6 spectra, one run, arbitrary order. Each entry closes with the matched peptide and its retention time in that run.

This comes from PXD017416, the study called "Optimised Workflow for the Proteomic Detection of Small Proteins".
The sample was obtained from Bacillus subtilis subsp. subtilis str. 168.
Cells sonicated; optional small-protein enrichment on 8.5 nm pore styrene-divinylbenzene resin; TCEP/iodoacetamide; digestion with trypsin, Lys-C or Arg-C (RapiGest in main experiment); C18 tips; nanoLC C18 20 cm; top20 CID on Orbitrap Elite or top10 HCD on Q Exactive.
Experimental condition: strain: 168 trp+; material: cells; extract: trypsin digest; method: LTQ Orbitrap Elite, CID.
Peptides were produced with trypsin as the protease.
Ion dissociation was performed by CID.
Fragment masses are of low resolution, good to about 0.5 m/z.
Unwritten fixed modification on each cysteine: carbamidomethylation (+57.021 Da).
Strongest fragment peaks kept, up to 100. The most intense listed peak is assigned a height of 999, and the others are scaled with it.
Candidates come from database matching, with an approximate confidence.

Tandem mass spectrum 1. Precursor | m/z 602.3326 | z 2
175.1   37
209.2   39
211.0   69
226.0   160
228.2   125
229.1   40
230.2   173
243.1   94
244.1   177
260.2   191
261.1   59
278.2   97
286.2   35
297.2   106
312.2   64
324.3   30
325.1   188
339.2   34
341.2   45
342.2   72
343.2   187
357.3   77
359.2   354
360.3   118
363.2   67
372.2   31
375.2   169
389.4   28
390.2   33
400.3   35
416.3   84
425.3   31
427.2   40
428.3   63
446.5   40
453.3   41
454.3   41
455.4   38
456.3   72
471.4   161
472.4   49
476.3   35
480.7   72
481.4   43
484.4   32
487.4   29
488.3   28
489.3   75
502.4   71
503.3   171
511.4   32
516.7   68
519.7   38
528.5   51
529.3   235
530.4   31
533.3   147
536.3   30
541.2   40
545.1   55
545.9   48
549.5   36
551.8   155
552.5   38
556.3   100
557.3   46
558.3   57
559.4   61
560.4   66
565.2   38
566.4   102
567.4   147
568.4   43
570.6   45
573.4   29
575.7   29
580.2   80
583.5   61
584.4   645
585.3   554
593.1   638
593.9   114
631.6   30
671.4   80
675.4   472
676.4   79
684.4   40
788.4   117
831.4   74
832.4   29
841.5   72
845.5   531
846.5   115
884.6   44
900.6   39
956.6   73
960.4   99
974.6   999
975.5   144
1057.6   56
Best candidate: TKEGIAAGLSEK
Confidence in the match: almost certain
Fragment assignments:
mz,ion
230.2,b2
341.2,b3-H2O
342.2,b3-NH3
359.2,b3
360.3,b3 13C
363.2,y3
416.3,b4
476.3,y4
511.4,b5-H2O
529.3,b5
530.4,b5 13C
533.3,y5
551.8,y11++
593.1,p-H2O++
671.4,b7
675.4,y7
676.4,y7 13C
788.4,y8
841.5,b9
845.5,y9
846.5,y9 13C
956.6,y10-H2O
974.6,y10
975.5,y10 13C
1057.6,b11
Retention time: 24.6 min

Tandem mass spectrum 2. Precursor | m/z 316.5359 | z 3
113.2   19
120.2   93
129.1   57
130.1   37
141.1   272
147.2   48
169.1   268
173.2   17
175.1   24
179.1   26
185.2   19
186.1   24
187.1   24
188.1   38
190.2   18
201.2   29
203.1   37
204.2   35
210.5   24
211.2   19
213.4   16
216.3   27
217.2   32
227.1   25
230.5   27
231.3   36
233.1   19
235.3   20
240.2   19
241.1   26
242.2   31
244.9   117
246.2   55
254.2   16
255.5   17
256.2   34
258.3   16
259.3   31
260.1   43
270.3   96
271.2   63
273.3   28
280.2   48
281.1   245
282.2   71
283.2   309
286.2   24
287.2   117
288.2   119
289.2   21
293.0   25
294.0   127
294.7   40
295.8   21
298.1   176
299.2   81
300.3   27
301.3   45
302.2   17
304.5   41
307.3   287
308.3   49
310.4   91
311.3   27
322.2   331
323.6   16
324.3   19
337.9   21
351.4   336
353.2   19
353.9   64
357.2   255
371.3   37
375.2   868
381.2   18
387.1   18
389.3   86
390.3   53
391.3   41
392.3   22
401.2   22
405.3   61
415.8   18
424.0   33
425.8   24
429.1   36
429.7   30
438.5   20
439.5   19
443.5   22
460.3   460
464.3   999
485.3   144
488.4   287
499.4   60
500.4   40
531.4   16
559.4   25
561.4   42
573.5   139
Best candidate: KLFALEVK
Confidence in the match: almost certain
Fragment assignments:
mz,ion
120.2,imm F
147.2,y1
242.2,b2
244.9,y4++
246.2,y2
287.2,b5++
351.4,b6++
357.2,y3-H2O
375.2,y3
389.3,b3
460.3,b4
488.4,y4
559.4,y5
Retention time: 59.3 min

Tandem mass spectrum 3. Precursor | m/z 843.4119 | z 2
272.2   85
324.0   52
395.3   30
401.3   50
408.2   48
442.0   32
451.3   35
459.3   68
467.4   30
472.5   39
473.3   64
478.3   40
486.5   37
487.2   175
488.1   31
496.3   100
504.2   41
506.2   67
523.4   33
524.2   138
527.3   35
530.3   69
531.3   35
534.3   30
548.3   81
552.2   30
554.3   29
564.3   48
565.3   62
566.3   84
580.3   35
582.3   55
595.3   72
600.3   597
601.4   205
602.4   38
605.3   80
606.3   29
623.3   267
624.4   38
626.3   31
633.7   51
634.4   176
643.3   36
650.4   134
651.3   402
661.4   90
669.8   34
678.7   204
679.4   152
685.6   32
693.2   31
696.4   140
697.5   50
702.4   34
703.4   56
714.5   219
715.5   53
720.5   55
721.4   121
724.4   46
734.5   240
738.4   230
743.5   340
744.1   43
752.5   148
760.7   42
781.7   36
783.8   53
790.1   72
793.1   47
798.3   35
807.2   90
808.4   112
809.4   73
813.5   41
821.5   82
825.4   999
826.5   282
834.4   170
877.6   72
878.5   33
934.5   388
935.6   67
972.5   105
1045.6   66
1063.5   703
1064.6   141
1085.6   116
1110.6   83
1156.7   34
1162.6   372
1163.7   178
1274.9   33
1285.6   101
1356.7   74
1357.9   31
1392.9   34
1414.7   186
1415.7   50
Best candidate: TVEGHVEGYIAEEPR
Confidence in the match: almost certain
Fragment assignments:
mz,ion
272.2,y2
401.3,y3
496.3,a5
506.2,b5-H2O
524.2,b5
530.3,y4
595.3,a6
601.4,y5
602.4,y5 13C
605.3,b6-H2O
606.3,b6-H2O 13C
623.3,b6
624.4,b6 13C
650.4,y11++
696.4,y6-H2O
714.5,y6
715.5,y6 13C
724.4,a7
734.5,b7-H2O or y13-H2O++
743.5,y13++
752.5,b7
809.4,b8
834.4,p-H2O++
877.6,y7
878.5,y7 13C
934.5,y8
935.6,y8 13C
972.5,b9
1045.6,y9-H2O
1063.5,y9
1064.6,y9 13C
1085.6,b10
1156.7,b11
1162.6,y10
1163.7,y10 13C
1285.6,b12
1356.7,y12
1357.9,y12 13C
1414.7,b13
1415.7,b13 13C
Retention time: 54.6 min

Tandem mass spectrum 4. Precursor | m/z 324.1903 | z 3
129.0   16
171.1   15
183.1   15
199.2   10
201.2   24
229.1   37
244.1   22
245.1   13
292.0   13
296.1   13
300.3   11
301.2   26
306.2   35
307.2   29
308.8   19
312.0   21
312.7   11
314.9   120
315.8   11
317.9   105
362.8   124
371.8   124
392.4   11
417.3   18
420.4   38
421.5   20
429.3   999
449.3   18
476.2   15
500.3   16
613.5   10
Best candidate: LDELQKPK
Confidence in the match: almost certain
Fragment assignments:
mz,ion
201.2,a2
229.1,b2
244.1,y2
362.8,y6-H2O++
371.8,y6++
420.4,y7-H2O++
429.3,y7++
Retention time: 18.9 min

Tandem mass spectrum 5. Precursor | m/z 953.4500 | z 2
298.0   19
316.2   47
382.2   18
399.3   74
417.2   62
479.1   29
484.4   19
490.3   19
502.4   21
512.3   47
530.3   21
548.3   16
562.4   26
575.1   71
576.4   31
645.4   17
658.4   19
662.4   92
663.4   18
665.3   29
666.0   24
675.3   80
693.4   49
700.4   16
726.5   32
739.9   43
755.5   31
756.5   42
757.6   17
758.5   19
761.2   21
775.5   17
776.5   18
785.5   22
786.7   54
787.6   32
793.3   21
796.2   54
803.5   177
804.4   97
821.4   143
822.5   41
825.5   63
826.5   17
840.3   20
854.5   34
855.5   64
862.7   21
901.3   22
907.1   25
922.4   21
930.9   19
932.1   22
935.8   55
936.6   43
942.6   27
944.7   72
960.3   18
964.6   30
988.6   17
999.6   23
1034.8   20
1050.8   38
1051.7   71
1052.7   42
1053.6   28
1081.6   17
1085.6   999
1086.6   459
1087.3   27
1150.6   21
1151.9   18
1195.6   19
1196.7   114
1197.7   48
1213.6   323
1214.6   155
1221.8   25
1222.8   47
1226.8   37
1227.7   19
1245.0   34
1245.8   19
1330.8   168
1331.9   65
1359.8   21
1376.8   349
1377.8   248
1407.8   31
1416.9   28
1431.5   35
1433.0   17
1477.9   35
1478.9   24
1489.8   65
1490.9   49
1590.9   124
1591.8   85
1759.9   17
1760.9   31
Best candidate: WETIYQPYYSWLEK
Confidence in the match: highly likely
Fragment assignments:
mz,ion
316.2,b2
399.3,b3-H2O
417.2,b3
502.4,a4
512.3,b4-H2O
530.3,b4
662.4,y5
663.4,y5 13C
675.3,b5-H2O
693.4,b5
796.2,y12++
803.5,b6-H2O
821.4,b6
822.5,b6 13C
825.5,y6
826.5,y6 13C
944.7,p-H2O++
1081.6,b8
1085.6,y8
1086.6,y8 13C
1196.7,y9-NH3
1197.7,y9-NH3 13C
1213.6,y9
1214.6,y9 13C
1376.8,y10
1377.8,y10 13C
1489.8,y11
1490.9,y11 13C
1590.9,y12
1591.8,y12 13C
1759.9,b13
Retention time: 126.1 min

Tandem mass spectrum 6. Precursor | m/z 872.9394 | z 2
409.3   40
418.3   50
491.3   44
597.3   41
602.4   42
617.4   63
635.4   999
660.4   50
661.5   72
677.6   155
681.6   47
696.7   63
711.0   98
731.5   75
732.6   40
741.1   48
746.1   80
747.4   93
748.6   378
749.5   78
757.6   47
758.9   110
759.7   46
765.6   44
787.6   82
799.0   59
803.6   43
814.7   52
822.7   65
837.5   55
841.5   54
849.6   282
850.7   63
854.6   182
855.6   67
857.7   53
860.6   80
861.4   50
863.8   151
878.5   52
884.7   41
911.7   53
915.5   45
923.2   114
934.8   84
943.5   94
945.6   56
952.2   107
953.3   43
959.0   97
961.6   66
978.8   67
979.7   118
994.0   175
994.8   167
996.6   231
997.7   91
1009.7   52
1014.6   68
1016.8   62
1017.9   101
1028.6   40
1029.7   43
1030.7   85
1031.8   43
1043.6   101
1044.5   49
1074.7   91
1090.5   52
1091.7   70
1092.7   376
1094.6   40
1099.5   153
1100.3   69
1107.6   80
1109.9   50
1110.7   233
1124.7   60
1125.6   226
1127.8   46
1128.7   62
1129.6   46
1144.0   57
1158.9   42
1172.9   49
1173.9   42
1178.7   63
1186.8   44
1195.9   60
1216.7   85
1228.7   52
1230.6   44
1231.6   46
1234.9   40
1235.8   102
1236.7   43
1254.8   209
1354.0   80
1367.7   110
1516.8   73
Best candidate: YTIIEEFTLPEDFK
Confidence in the match: almost certain
Fragment assignments:
mz,ion
409.3,y3
491.3,b4
602.4,b5-H2O
617.4,y5-H2O
635.4,y5
748.6,y6
849.6,y7
850.7,y7 13C
878.5,b7-H2O
979.7,b8-H2O or y8-NH3
996.6,y8
1092.7,b9-H2O
1107.6,y9-H2O
1110.7,b9
1125.6,y9
1254.8,y10
1367.7,y11
Retention time: 137.5 min